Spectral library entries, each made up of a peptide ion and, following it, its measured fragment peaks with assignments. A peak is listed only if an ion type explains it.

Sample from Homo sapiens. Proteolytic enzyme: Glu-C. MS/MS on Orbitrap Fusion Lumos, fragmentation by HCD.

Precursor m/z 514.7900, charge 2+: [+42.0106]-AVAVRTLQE
m/z: 84.04 | height: 264 | id: imm E-18
m/z: 86.10 | height: 496 | id: imm L/I
m/z: 101.07 | height: 152 | id: imm Q
m/z: 102.06 | height: 135 | id: imm E
m/z: 114.06 | height: 47 | id: b1
m/z: 130.05 | height: 203 | id: y1-18
m/z: 143.12 | height: 151 | id: int VA-28
m/z: 148.06 | height: 556 | id: y1
m/z: 171.11 | height: 110 | id: int VA
m/z: 185.13 | height: 88 | id: a2
m/z: 213.12 | height: 622 | id: b2
m/z: 242.15 | height: 61 | id: int LQ
m/z: 258.11 | height: 203 | id: y2-18
m/z: 259.09 | height: 193 | id: y2-17
m/z: 276.12 | height: 94 | id: y2
m/z: 284.16 | height: 289 | id: b3
m/z: 499.30 | height: 38 | id: int RTLQ
m/z: 539.33 | height: 87 | id: b5
m/z: 629.33 | height: 83 | id: y5-17
m/z: 640.38 | height: 74 | id: b6
m/z: 646.35 | height: 339 | id: y5
m/z: 725.47 | height: 146 | id: a7
m/z: 728.39 | height: 126 | id: y6-17
m/z: 745.42 | height: 584 | id: y6
m/z: 753.46 | height: 278 | id: b7
m/z: 798.45 | height: 38 | id: y7-18
m/z: 799.43 | height: 145 | id: y7-17
m/z: 816.46 | height: 1000 | id: y7
m/z: 853.52 | height: 54 | id: a8
m/z: 881.52 | height: 212 | id: b8
m/z: 915.53 | height: 51 | id: y8
Conf.: high, 99%

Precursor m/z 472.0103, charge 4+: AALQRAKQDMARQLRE
m/z: 115.09 | height: 172 | id: a2
m/z: 143.08 | height: 88 | id: b2
m/z: 148.06 | height: 23 | id: y1
m/z: 200.14 | height: 14 | id: int AK
m/z: 436.49 | height: 89 | id: y14^4
m/z: 436.74 | height: 54 | id: y14^4 13C
m/z: 452.25 | height: 210 | id: y7^2
m/z: 454.25 | height: 70 | id: y15^4
m/z: 454.50 | height: 53 | id: y15^4 13C
m/z: 484.30 | height: 30 | id: int QRAK
m/z: 501.28 | height: 67 | id: y12^3
m/z: 509.76 | height: 56 | id: y8^2
m/z: 543.96 | height: 340 | id: y13^3
m/z: 545.30 | height: 17 | id: y4
m/z: 565.28 | height: 30 | id: y9-17^2
m/z: 573.79 | height: 102 | id: y9^2
m/z: 581.65 | height: 1000 | id: y14^3
m/z: 605.33 | height: 631 | id: y15^3
m/z: 637.84 | height: 18 | id: y10^2
m/z: 673.35 | height: 33 | id: y11^2
m/z: 739.46 | height: 16 | id: b7
m/z: 742.89 | height: 18 | id: y12-17^2
m/z: 755.42 | height: 17 | id: y6-17
Conf.: high, 99%